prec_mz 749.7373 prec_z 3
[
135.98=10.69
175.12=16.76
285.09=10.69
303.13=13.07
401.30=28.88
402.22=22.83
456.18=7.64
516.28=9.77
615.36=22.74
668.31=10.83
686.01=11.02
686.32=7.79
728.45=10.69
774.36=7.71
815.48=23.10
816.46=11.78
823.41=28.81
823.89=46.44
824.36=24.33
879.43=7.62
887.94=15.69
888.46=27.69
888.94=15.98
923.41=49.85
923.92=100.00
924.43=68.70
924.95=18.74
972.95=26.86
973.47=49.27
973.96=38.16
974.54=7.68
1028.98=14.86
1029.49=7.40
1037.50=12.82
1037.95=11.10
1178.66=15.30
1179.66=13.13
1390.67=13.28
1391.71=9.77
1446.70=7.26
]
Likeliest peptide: SSQVAEVRPDISYSIVDLLR
Reliability: 0.99
Calculated mass: 2246.1907 Da; Error: -0.3 ppm; Share of listed intensity explained: 56%; Backbone bonds with an ion: 12 of 19; Species: Trichodesmium erythraeum; Residues the ladder does not order: S1-Q3, P9-D10, I11-Y13, L18-R20
Assignments:
  135.98 immonium Y
  175.12 y1 or b2
  285.09 b3-H2O
  303.13 b3
  401.30 y3
  456.18 b5-NH3
  516.28 y4
  615.36 y5
  728.45 y6
  774.36 y13++
  815.48 y7
  816.46 y7 13C
  823.89 y14++
  888.46 y15++
  923.41 y16++
  924.43 b17++
  973.47 y17++
  1037.50 b19++ or y18++
  1178.66 y10
  1179.66 y10 13C
  1390.67 y12
  1391.71 y12 13C

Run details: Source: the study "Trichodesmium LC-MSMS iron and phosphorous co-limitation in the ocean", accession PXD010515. The sample was prepared from Trichodesmium erythraeum IMS101. Recorded for this sample: strain: IMS101. Protease: trypsin. Acquired on Orbitrap Fusion. Fragment masses are of low resolution, good to about 0.5 m/z.